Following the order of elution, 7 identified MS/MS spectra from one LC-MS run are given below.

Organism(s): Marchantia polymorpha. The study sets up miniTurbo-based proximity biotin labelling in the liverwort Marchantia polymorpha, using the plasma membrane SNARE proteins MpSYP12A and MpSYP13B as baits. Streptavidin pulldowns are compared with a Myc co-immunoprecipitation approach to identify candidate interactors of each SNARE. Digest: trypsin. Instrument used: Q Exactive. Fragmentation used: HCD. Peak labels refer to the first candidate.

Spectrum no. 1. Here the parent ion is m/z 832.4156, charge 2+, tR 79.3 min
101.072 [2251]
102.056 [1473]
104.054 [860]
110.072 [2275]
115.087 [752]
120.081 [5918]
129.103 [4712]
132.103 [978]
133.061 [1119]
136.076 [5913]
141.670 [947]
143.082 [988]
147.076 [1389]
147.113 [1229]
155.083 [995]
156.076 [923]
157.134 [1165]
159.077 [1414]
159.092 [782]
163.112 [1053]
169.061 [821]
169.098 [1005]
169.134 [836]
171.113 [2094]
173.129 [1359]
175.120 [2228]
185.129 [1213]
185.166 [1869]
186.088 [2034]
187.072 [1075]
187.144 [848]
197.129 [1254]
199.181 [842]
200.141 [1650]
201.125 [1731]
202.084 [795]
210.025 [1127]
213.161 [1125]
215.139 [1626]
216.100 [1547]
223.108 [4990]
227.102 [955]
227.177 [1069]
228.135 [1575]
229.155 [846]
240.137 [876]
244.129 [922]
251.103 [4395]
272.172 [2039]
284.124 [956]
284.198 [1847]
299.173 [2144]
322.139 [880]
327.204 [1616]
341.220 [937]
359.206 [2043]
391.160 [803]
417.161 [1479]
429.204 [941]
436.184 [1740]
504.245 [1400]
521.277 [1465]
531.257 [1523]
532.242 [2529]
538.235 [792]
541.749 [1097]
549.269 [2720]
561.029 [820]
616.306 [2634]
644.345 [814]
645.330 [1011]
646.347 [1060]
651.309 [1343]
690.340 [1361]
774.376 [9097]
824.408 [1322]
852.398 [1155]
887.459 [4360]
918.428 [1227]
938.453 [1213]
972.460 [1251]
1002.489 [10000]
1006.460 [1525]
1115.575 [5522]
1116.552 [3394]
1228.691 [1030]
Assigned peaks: y1+ = 175.120; y2+ = 272.172; y3+ = 359.206; y6+ = 616.306; y8+ = 774.376; y9+ = 887.459; y10+ = 1002.489; y11+ = 1115.575; b2+ = 251.103; b3+ = 322.139; b4+ = 436.184; b5+ = 549.269; b5-H2O+ = 531.257; b5-NH3+ = 532.242; b6-H2O+ = 644.345; b6-NH3+ = 645.330; a2+ = 223.108; a5+ = 521.277; int GT = 159.077; int LG = 171.113; int AN = 186.088; int LL-CO = 199.181; int NL-CO = 200.141; int GTG = 216.100; int LL = 227.177; int NL = 228.135; int ANL = 299.173; int NLL = 341.220; E immonium = 102.056; Y immonium = 136.076
Likeliest peptide: SYANLLDLGTGAESPR (99%)
Precursor mass error: -2.8 ppm; Matched intensity: 52%; Residues whose order the peaks leave open: S1-Y2, G9-T10, G11-E13

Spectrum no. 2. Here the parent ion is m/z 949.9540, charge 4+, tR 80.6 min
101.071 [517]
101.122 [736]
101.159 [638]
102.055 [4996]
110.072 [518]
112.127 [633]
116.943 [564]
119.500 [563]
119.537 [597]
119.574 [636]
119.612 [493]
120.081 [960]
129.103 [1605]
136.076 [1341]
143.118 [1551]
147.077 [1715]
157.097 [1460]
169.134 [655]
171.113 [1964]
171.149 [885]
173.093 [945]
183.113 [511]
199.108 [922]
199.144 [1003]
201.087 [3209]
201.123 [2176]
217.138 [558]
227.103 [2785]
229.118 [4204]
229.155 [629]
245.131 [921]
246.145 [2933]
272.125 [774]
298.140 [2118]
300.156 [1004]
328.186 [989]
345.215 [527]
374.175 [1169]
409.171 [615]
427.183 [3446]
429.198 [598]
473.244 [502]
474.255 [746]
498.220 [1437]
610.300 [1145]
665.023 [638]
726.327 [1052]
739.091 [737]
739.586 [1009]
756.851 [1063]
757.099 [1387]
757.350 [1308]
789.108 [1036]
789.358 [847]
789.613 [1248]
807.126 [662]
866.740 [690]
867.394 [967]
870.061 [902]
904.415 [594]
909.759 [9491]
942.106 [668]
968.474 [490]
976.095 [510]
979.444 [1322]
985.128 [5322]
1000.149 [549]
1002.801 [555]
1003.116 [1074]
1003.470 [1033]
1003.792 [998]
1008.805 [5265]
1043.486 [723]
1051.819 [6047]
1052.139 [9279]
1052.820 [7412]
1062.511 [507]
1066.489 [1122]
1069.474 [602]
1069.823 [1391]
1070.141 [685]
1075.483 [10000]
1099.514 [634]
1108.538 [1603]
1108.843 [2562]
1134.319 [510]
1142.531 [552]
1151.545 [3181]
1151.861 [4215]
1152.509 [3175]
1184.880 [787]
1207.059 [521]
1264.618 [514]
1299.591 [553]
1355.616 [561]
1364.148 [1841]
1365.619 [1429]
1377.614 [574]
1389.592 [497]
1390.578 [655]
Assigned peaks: y2+ = 147.077; y3+ = 246.145; y4+ = 345.215; y5+ = 474.255; y32+++ = 1108.843; y34+++ = 1184.880; b2+ = 245.131; b3+ = 374.175; b4+ = 473.244; b5+ = 610.300; b12+ = 1389.592; b24++ = 1299.591; b24+++ = 866.740; b25++ = 1364.148; b25+++ = 909.759; b26+++ = 942.106; b27+++ = 985.128; b28+++ = 1008.805; b29+++ = 1051.819; b30+++ = 1075.483; b31+++ = 1108.538; b32+++ = 1151.545; b19-NH3++ = 1062.511; b25-NH3++ = 1355.616; a2+ = 217.138; int VGD = 272.125; int AEP = 298.140; int EAV = 300.156; int VEV = 328.186; int AEPE = 427.183; int EAVE = 429.198; int PEAEA = 498.220; E immonium = 102.055; H immonium = 110.072; Y immonium = 136.076
Likeliest peptide: LMEVHGDYSEEVGAKIERPVGDDAEPEAEAVEVVGA (90%)
Precursor mass error: +2.2 ppm; Matched intensity: 47%; Residues whose order the peaks leave open: L1-M2, G6-V12, G13-A24, G35-A36

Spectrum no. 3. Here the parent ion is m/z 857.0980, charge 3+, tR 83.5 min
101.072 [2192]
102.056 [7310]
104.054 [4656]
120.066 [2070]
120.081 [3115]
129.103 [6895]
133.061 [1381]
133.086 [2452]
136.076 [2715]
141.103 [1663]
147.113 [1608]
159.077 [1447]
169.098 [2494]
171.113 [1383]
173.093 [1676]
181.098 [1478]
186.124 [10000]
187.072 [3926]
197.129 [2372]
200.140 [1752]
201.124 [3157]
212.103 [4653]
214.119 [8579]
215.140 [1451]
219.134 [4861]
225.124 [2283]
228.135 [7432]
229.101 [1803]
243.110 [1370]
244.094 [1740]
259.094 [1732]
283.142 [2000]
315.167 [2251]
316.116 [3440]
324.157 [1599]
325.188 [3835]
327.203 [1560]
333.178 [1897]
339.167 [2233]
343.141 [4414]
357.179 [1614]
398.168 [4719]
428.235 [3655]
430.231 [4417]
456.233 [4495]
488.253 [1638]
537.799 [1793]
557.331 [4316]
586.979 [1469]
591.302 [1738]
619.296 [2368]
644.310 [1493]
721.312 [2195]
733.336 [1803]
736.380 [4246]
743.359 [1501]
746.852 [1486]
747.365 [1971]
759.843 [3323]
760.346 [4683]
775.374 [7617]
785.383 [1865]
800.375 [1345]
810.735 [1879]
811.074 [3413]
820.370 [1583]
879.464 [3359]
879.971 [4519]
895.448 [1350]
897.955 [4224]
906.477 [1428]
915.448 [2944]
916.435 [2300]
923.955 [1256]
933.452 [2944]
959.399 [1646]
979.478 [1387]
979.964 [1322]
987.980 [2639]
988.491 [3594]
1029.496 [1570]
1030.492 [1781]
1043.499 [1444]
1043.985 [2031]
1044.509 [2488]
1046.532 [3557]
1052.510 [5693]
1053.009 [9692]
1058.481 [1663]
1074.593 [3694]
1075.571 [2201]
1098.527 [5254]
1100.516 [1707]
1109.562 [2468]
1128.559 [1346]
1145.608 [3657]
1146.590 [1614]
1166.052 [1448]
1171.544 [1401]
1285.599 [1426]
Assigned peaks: y1+ = 147.113; y5+ = 557.331; y10+ = 1074.593; y10++ = 537.799; y14++ = 736.380; y17++ = 897.955; b7+ = 775.374; b10+ = 1098.527; y1-H2O+ = 129.103; Q immonium = 101.072; E immonium = 102.056; F immonium = 120.081; Y immonium = 136.076
Likeliest peptide: DGFRDLAPPEPGQDPASYVPDVVK (90%)
Precursor mass error: +8.8 ppm; Matched intensity: 19%; Residues whose order the peaks leave open: D1-A7, P8-E10, P11-D14, P15-V19, P20-V23

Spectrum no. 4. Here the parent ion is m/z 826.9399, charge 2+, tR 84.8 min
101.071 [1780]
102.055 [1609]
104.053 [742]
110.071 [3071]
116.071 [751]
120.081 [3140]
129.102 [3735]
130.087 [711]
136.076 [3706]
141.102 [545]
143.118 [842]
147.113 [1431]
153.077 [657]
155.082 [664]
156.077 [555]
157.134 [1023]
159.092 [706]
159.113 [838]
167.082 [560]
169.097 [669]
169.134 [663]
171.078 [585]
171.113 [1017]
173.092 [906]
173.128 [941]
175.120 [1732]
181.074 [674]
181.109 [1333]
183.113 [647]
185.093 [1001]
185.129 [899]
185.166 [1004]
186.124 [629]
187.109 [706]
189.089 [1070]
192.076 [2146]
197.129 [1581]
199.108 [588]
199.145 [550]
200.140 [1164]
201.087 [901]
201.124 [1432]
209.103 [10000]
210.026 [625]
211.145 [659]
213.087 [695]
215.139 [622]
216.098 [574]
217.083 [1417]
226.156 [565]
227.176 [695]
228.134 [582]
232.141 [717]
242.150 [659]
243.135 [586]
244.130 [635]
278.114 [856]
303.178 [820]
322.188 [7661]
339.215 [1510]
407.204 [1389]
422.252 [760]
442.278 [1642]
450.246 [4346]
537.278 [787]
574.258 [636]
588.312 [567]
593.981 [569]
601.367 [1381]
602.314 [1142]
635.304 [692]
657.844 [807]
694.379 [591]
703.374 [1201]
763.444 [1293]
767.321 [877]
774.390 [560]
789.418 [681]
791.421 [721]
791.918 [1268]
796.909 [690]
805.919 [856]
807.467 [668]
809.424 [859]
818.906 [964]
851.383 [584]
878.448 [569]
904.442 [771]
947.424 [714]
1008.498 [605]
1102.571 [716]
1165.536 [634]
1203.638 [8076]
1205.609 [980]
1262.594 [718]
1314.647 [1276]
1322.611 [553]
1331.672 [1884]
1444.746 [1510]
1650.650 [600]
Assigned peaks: y1+ = 175.120; y5+ = 537.278; y7+ = 763.444; y14++ = 791.421; b2+ = 209.103; b3+ = 322.188; b4+ = 450.246; b11+ = 1203.638; y12-NH3++ = 657.844; a2+ = 181.109; a4+ = 422.252; Q immonium = 101.071; E immonium = 102.055; H immonium = 110.071; F immonium = 120.081; y14++ iso1 = 791.918
Likeliest peptide: AHLQPVEDLISGFAR (99%)
Precursor mass error: -1.8 ppm; Matched intensity: 38%; Residues whose order the peaks leave open: P5-D8, G12-A14

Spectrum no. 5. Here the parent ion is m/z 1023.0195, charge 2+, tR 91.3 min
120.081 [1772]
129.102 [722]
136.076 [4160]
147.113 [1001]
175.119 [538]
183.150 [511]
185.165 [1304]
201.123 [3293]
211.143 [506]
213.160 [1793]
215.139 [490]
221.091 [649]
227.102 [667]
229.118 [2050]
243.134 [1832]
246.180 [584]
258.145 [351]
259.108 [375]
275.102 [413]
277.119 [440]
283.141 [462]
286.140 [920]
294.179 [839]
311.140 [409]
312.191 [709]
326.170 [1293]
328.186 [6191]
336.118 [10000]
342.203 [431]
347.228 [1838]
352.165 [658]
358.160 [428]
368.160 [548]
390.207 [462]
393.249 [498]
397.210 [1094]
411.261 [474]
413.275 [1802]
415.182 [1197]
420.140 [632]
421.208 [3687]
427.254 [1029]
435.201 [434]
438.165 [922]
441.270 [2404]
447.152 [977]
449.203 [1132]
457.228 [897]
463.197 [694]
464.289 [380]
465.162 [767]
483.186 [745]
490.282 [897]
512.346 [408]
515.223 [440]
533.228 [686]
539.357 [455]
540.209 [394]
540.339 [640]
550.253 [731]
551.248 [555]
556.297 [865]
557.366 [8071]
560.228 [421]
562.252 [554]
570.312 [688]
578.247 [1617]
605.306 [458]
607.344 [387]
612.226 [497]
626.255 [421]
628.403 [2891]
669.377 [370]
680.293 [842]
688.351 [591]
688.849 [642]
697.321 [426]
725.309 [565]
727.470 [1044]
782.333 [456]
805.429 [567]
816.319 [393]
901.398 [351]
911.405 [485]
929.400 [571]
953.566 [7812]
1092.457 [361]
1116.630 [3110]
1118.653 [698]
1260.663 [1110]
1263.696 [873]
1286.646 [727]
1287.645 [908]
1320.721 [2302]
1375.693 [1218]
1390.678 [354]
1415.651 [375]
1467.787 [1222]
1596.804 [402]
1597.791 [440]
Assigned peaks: y1+ = 147.113; y2+ = 246.180; y3+ = 347.228; y5+ = 557.366; y6+ = 628.403; y7+ = 727.470; y9+ = 953.566; y10+ = 1116.630; y11+ = 1263.696; y12+ = 1320.721; y13+ = 1467.787; b2+ = 221.091; b3+ = 336.118; b4+ = 449.203; b5+ = 578.247; b6+ = 725.309; b7+ = 782.333; b8+ = 929.400; b9+ = 1092.457; y1-H2O+ = 129.102; y5-H2O+ = 539.357; y5-NH3+ = 540.339; b5-H2O+ = 560.228; a4+ = 421.208; a5+ = 550.253; a6+ = 697.321; int PI-CO = 183.150; int TV = 201.123; int PI = 211.143; int IT = 215.139; int PE = 227.102; int DI = 229.118; int IE = 243.134; int EF-H2O = 259.108; int EF = 277.119; int GDI = 286.140; int PIT-H2O = 294.179; int FY = 311.140; int PIT = 312.191; int PEV = 326.170; int FGF = 352.165; int DIE = 358.160; int GFY = 368.160; int PEVA = 397.210; int PITV = 411.261; int GDIE = 415.182; int PEVAPI = 607.344; F immonium = 120.081; Y immonium = 136.076
Likeliest peptide: YGDIEFGFYPEVAPITVK (99%)
Precursor mass error: +2.5 ppm; Matched intensity: 65%; Residues whose order the peaks leave open: Y1-G2, P10-E11, P14-I15

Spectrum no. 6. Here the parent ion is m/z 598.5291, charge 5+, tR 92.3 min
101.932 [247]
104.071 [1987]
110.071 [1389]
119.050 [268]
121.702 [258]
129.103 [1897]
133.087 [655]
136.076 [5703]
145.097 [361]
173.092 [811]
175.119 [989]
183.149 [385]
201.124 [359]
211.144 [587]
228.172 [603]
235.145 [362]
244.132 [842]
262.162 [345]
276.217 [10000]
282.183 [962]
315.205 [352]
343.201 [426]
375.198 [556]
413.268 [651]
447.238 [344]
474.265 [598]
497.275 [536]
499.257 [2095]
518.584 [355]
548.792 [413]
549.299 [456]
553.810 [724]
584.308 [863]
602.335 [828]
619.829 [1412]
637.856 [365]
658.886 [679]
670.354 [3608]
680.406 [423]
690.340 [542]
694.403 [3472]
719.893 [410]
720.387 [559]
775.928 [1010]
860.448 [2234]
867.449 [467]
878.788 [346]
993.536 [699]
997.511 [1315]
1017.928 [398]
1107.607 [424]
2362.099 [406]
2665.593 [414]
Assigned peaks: y1+ = 175.119; y3+ = 375.198; y4+ = 474.265; y6+ = 690.340; y8+ = 860.448; y9+ = 997.511; y9++ = 499.257; y10++ = 548.792; y11++ = 584.308; y12++ = 619.829; y13++ = 670.354; y13+++ = 447.238; y14++ = 719.893; b2+ = 228.172; b9+ = 993.536; b9++ = 497.275; b10++ = 553.810; b11++ = 602.335; b12++ = 658.886; b13++ = 694.403; b14++ = 775.928; b2-NH3+ = 211.144; int TA-CO = 145.097; int TA = 173.092; int VT = 201.124; int TAA = 244.132; int PLA = 282.183; int VTAA = 343.201; H immonium = 110.071; Y immonium = 136.076
Likeliest peptide: VKILEESGHLPLAYVTAAVHGLTDVAER (99%)
Precursor mass error: +0.4 ppm; Matched intensity: 62%; Residues whose order the peaks leave open: V1-K2, I3-H9, G21-L22, T23-D24, A26-E27

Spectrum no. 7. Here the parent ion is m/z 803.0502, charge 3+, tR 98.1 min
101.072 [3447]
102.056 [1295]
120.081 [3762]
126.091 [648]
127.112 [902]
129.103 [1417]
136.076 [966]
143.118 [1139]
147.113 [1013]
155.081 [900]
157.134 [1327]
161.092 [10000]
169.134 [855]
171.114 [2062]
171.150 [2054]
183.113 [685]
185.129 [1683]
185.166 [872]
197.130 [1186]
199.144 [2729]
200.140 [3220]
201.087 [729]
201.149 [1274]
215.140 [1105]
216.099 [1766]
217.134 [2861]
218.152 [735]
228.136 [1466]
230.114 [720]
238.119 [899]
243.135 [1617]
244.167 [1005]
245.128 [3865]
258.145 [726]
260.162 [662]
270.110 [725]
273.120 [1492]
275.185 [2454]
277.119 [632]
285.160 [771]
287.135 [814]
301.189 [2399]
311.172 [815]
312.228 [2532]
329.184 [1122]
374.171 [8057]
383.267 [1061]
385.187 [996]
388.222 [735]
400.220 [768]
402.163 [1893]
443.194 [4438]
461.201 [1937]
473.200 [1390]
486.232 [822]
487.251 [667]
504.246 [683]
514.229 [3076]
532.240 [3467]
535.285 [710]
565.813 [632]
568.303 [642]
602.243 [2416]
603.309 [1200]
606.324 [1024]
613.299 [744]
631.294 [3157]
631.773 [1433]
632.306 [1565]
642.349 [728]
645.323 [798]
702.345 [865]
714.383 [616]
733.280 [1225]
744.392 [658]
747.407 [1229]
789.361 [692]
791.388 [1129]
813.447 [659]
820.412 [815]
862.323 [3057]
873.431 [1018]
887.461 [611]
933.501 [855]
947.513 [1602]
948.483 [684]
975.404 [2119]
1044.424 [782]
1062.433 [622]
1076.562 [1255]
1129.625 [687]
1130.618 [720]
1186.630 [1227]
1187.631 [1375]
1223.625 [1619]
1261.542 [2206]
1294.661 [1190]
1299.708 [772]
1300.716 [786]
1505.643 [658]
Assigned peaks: y2+ = 161.092; y3+ = 260.162; y8+ = 791.388; b3+ = 273.120; b4+ = 402.163; b5+ = 473.200; b6+ = 602.243; b7+ = 733.280; b8+ = 862.323; b9+ = 975.404; b10+ = 1062.433; b12+ = 1261.542; y5-H2O+ = 400.220; b10-H2O+ = 1044.424; a3+ = 245.128; int SAV = 258.145; int SQA = 287.135; int LSQ-H2O = 311.172; int LSQ = 329.184; int PFE = 374.171; int PFES = 461.201; int PFESA = 532.240; Q immonium = 101.072; E immonium = 102.056; F immonium = 120.081
Likeliest peptide: SGQEAEMELSQALEIPFESAVAA (99%)
Precursor mass error: +1.1 ppm; Matched intensity: 39%; Residues whose order the peaks leave open: S1-Q3, Q11-A12, L13-I15, P16-A20